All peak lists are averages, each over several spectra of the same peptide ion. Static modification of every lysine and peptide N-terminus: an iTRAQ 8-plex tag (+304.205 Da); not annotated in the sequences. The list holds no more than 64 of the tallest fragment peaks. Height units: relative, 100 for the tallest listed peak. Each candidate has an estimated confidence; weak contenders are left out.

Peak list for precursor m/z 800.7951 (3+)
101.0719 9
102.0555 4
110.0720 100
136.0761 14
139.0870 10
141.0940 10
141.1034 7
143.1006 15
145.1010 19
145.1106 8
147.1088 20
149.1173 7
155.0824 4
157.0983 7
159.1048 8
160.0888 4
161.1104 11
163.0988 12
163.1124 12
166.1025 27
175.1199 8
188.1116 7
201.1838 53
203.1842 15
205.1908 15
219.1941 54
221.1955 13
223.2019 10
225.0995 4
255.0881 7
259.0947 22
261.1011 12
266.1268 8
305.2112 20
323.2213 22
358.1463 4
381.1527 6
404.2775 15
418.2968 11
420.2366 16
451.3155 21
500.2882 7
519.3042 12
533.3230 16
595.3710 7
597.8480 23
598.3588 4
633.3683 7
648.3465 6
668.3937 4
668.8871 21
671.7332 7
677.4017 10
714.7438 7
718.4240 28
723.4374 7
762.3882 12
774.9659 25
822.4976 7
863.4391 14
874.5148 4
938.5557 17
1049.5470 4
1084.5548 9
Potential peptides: {"LDKNDAAVLLVDHQAGL": "almost certain, 99%"}
Matched intensity: 32%
Bond coverage: 8 of 16
Protein: Probable hydrolase YcaC (ycaC, P21367)
Fragment ions:
101.0719: Q immonium
110.0720: H immonium
305.2112: cleaved tag
381.1527: internal DHQ
418.2968: b(1)
533.3230: b(2)
597.8480: b(5)^2
598.3588: b(5)^2 iso1
633.3683: b(6)^2
668.8871: b(7)^2
718.4240: b(8)^2
774.9659: b(9)^2
822.4976: b(10)-H2O^2
938.5557: b(12)^2

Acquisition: The sample under study is from Escherichia coli. The data were collected using HCD fragmentation.